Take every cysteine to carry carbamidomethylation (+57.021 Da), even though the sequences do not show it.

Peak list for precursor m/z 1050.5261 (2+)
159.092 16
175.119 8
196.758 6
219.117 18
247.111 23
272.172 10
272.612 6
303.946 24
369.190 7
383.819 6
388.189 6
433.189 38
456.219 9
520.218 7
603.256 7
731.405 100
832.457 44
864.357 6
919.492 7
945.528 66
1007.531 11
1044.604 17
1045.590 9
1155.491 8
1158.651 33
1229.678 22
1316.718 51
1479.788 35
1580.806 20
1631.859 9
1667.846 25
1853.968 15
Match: M[Oxidation]VWSTYSANVLTPSATVTR
ID confidence: high, 99%
Modifications: oxidation on M1
Precursor error: +0.9 ppm
Species: Mus musculus
Neutral mass: 2099.038 Da
Residues whose order the peaks leave open: M1-V2, P13-T18
Matched peaks: 175.119 [y(1)]; 731.405 [y(7)]; 832.457 [y(8)]; 945.528 [y(9)]; 1044.604 [y(10)]; 1158.651 [y(11)]; 1229.678 [y(12)]; 1316.718 [y(13)]; 1479.788 [y(14)]; 1580.806 [y(15)]; 1667.846 [y(16)]; 1853.968 [y(17)]; 247.111 [b(2)]; 433.189 [b(3)]; 520.218 [b(4)]; 1155.491 [b(10)]; 369.190 [b(3)-CH4SO]; 603.256 [b(5)-H2O]; 219.117 [a(2)]; 159.092 [imm W]

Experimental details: Taxonomy: Mus musculus. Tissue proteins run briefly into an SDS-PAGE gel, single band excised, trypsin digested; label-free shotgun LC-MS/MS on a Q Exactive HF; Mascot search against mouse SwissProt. Proteins were subjected to digestion with trypsin. Spectra were recorded on Q Exactive HF using HCD fragmentation.